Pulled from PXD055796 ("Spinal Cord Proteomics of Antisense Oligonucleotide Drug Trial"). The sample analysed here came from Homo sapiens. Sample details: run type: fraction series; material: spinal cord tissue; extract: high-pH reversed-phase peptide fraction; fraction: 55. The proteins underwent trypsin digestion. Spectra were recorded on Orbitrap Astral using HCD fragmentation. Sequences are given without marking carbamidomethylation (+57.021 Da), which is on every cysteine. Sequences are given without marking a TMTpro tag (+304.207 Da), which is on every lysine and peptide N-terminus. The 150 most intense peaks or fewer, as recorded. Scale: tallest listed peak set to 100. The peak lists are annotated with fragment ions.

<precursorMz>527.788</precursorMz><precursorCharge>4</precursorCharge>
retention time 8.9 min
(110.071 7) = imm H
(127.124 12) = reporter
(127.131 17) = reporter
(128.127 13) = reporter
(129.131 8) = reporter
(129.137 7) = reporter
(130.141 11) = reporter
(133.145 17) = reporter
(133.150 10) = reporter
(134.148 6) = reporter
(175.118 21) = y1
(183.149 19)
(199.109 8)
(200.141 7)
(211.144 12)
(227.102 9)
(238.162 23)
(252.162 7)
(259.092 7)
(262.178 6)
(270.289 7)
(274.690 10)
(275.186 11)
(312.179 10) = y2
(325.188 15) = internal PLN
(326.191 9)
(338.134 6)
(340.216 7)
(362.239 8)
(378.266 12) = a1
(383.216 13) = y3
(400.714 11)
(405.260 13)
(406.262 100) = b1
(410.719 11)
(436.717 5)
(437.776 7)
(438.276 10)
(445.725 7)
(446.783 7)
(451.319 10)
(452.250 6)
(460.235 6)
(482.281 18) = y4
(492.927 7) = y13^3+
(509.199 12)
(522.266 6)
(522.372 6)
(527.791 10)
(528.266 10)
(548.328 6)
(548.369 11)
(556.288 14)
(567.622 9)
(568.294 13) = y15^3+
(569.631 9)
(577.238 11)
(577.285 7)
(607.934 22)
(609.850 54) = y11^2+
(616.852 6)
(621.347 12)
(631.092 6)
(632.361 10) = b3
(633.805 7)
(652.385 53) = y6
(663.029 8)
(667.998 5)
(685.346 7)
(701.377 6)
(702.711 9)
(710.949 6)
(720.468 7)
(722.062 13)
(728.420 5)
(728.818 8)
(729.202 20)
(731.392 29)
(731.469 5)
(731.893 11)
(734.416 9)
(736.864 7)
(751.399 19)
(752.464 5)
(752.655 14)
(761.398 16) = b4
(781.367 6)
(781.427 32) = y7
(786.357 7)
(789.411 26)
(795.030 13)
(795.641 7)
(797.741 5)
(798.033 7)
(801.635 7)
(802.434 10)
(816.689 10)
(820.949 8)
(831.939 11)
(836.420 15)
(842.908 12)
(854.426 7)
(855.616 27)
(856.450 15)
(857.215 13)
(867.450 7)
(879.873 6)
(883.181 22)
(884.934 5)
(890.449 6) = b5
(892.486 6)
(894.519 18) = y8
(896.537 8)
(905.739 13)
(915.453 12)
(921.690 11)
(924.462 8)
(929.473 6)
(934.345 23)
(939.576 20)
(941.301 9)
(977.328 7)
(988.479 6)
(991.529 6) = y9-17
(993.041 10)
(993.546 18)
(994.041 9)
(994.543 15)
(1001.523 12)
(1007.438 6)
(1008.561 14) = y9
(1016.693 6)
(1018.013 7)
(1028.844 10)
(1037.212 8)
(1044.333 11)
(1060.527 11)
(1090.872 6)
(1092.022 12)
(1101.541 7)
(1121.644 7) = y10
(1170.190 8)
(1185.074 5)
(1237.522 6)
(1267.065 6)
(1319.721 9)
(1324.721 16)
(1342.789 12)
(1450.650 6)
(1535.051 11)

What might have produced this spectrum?
TPEEEPLNLEGLVAHR (0.99)

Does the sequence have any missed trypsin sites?
None present.